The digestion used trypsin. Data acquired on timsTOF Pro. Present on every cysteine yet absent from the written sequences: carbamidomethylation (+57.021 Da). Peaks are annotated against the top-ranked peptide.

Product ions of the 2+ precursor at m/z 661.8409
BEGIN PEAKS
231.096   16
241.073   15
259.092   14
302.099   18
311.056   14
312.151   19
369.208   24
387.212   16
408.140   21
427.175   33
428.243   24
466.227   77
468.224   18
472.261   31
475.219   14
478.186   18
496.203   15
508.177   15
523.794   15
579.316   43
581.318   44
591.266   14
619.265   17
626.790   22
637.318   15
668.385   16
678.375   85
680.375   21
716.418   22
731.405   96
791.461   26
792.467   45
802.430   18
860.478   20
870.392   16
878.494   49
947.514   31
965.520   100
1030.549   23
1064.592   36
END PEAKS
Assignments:
466.227 → y4
579.316 → y5 +I
678.375 → y6 +V
791.461 → y7 +L
878.494 → y8 +S
965.520 → y9 +S
1064.592 → y10 +V
259.092 → b2 +EE
860.478 → y8-18
947.514 → y9-18
523.794 → y10-18^2
427.175 → b4-18
231.096 → a2
Peptide matches: {"EEVSSLVISTMK": "99%"}
Calculated mass: 1321.6799 Da
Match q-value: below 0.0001
Order taken from the database: S9-K12